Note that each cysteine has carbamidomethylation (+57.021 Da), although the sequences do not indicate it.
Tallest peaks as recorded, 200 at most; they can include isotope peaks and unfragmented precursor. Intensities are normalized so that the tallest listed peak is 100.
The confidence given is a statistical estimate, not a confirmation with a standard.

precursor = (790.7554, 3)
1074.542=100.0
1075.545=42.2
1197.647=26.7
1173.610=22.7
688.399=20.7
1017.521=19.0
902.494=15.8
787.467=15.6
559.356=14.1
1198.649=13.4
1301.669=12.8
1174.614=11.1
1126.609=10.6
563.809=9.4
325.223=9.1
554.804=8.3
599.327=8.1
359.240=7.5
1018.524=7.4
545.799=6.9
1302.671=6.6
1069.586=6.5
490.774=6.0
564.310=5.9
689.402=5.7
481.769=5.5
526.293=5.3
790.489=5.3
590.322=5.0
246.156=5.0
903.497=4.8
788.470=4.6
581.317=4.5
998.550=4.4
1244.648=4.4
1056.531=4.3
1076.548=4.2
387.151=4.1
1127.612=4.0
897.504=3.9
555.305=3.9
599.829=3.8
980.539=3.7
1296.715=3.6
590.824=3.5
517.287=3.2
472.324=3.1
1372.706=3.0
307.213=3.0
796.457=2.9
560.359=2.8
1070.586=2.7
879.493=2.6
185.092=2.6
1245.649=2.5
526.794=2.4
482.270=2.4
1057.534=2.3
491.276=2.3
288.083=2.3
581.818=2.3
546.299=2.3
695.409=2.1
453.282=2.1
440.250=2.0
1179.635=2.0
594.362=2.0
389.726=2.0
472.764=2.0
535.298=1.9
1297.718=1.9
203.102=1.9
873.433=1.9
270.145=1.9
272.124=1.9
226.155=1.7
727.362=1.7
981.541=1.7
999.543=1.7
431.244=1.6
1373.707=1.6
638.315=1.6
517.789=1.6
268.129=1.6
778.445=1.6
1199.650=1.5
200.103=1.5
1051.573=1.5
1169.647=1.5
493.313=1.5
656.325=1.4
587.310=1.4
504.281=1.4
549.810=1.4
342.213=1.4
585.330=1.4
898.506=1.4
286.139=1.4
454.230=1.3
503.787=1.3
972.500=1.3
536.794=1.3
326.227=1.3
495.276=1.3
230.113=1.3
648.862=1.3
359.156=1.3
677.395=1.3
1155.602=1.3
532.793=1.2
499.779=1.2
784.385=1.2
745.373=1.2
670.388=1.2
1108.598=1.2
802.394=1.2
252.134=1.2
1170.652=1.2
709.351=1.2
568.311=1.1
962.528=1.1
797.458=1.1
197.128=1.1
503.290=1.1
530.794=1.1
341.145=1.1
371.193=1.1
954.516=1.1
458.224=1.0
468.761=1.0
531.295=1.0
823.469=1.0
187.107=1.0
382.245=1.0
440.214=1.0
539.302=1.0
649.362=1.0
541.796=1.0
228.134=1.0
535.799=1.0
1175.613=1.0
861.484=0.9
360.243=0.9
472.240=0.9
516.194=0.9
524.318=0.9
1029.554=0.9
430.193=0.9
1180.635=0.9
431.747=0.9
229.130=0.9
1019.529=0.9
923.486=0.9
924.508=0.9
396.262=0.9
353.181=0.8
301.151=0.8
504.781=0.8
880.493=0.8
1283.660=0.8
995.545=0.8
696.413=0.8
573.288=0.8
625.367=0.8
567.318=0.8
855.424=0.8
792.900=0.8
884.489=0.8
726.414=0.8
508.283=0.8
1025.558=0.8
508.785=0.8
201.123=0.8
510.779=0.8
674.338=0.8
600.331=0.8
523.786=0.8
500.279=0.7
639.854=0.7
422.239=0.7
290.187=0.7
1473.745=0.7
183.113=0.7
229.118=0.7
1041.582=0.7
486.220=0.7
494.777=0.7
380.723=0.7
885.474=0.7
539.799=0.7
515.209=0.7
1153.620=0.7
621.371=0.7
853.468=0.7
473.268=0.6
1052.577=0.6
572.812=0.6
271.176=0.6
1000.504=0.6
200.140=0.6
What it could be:
  KPVPATTTTTAGAVGDDVESILAR, 99%
Modifications: none
Elemental formula: C101H172N28O37
Monoisotopic mass: 2369.2438 Da
Bonds covered: 20 of 23
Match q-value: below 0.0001
Protein match: MICOS complex subunit MIC60 (CTHT_0073820, G0SHY5)
Residues: 608-631
Protein's organism: Chaetomium thermophilum
Measured neutral mass: 2369.244 Da
Fragment annotation:
| m/z | ion |
|---|---|
| 246.16 | y2+ |
| 359.24 | y3+ |
| 472.32 | y4+ |
| 559.36 | y5+ |
| 688.40 | y6+ |
| 787.47 | y7+ |
| 902.49 | y8+ |
| 1017.52 | y9+ |
| 1074.54 | y10+ |
| 1173.61 | y11+ |
| 587.31 | y11++ |
| 1244.65 | y12+ |
| 1301.67 | y13+ |
| 1372.71 | y14+ |
| 1473.75 | y15+ |
| 226.16 | b2+ |
| 325.22 | b3+ |
| 493.31 | b5+ |
| 594.36 | b6+ |
| 695.41 | b7+ |
| 796.46 | b8+ |
| 897.50 | b9+ |
| 998.55 | b10+ |
| 499.78 | b10++ |
| 1069.59 | b11+ |
| 535.30 | b11++ |
| 1126.61 | b12+ |
| 563.81 | b12++ |
| 1197.65 | b13+ |
| 599.33 | b13++ |
| 1296.72 | b14+ |
| 648.86 | b14++ |
| 229.13 | y2-NH3+ |
| 342.21 | y3-NH3+ |
| 271.18 | y5-H2O++ |
| 670.39 | y6-H2O+ |
| 884.49 | y8-H2O+ |
| 885.47 | y8-NH3+ |
| 1000.50 | y9-NH3+ |
| 1056.53 | y10-H2O+ |
| 1155.60 | y11-H2O+ |
| 1283.66 | y13-H2O+ |
| 307.21 | b3-H2O+ |
| 677.40 | b7-H2O+ |
| 778.45 | b8-H2O+ |
| 389.73 | b8-H2O++ |
| 879.49 | b9-H2O+ |
| 440.25 | b9-H2O++ |
| 980.54 | b10-H2O+ |
| 490.77 | b10-H2O++ |
| 1051.57 | b11-H2O+ |
| 526.29 | b11-H2O++ |
| 1108.60 | b12-H2O+ |
| 554.80 | b12-H2O++ |
| 1179.64 | b13-H2O+ |
| 590.32 | b13-H2O++ |
| 639.85 | b14-H2O++ |
| 1169.65 | a13+ |
| 183.11 | int. SI-H2O |
| 185.09 | int. TT-H2O |
| 197.13 | int. PV |
| 200.10 | int. AGA |
| 201.12 | int. SI |
| 203.10 | int. TT |
| 228.13 | int. GAV |
| 229.12 | int. VE |
| 230.11 | int. TAG |
| 252.13 | int. PAT-H2O |
| 270.15 | int. PAT |
| 272.12 | int. VGD |
| 288.08 | int. GDD |
| 301.15 | int. TAGA |
| 371.19 | int. PATT |
| 387.15 | int. VGDD |
| 472.24 | int. PATTT |
| 573.29 | int. PATTTT |
| 326.23 | b3+ 13C |
| 360.24 | y3+ 13C |
| 491.28 | b10-H2O++ 13C |
| 500.28 | b10++ 13C |
| 526.79 | b11-H2O++ 13C |
| 535.80 | b11++ 13C |
| 555.31 | b12-H2O++ 13C |
| 560.36 | y5+ 13C |
| 564.31 | b12++ 13C |
| 590.82 | b13-H2O++ 13C |
| 599.83 | b13++ 13C |
| 600.33 | b13++ 13C2 |
| 649.36 | b14++ 13C |
| 689.40 | y6+ 13C |
| 696.41 | b7+ 13C |
| 788.47 | y7+ 13C |
| 797.46 | b8+ 13C |
| 880.49 | b9-H2O+ 13C |
| 898.51 | b9+ 13C |
| 903.50 | y8+ 13C |
| 981.54 | b10-H2O+ 13C |
| 1018.52 | y9+ 13C |
| 1019.53 | y9+ 13C2 |
| 1052.58 | b11-H2O+ 13C |
| 1057.53 | y10-H2O+ 13C |
| 1070.59 | b11+ 13C |
| 1075.55 | y10+ 13C |
| 1076.55 | y10+ 13C2 |
| 1127.61 | b12+ 13C |
| 1170.65 | a13+ 13C |
| 1174.61 | y11+ 13C |
| 1175.61 | y11+ 13C2 |
| 1180.64 | b13-H2O+ 13C |
| 1198.65 | b13+ 13C |
| 1199.65 | b13+ 13C2 |
| 1245.65 | y12+ 13C |
| 1297.72 | b14+ 13C |
| 1302.67 | y13+ 13C |
| 1373.71 | y14+ 13C |

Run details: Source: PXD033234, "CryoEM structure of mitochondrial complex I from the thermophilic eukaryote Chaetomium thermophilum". Taxonomy: Thermochaetoides thermophila. Purified complex I reduced with TCEP, alkylated with IAA, digested on S-Trap, C18 desalted; nanoLC on 50 cm C18 column, 45 min gradient, Orbitrap Fusion Lumos data-dependent HCD. Conditions of this sample: material: purified mitochondrial complex I. The digesting enzyme was trypsin. Data were collected with HCD fragmentation on Orbitrap Fusion Lumos.